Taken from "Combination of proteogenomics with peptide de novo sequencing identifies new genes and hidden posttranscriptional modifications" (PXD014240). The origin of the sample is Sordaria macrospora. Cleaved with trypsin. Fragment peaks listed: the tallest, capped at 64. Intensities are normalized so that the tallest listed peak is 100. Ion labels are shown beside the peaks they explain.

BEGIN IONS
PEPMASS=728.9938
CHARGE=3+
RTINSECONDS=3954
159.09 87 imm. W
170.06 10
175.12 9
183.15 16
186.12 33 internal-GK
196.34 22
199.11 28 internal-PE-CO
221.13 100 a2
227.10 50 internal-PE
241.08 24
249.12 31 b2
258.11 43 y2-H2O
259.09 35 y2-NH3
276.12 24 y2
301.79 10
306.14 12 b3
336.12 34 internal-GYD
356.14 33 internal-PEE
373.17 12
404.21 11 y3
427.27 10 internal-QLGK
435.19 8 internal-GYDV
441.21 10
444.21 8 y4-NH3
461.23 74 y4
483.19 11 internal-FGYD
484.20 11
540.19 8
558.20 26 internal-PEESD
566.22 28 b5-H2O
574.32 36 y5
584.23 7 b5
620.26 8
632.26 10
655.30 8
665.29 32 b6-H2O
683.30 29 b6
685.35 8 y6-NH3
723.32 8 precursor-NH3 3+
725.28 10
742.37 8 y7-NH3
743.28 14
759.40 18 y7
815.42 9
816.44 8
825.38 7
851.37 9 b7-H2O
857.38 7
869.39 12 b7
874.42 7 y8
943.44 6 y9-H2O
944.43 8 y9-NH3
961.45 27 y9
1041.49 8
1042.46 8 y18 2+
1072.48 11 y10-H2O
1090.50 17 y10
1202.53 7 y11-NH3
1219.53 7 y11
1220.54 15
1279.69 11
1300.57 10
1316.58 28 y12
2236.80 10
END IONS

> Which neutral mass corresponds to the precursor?
2183.960 Da, the result of (m/z minus 1.00728) times 3.

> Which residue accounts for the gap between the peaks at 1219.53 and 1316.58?
The gap comes to 97.05. The residue that fits is proline (P), residue mass 97.05.

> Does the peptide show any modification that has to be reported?
Modifications to report: none.

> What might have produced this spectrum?
1. TFGYDVWPEESDGQLGKQE, 99%

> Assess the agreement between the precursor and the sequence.
Calculated m/z: 728.9955; error: -2.4 ppm.

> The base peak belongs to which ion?
Ion a2 is the peak at m/z 221.13: the first 2 residues (TF), charge 1+, minus CO.

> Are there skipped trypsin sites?
1 missed, following K17.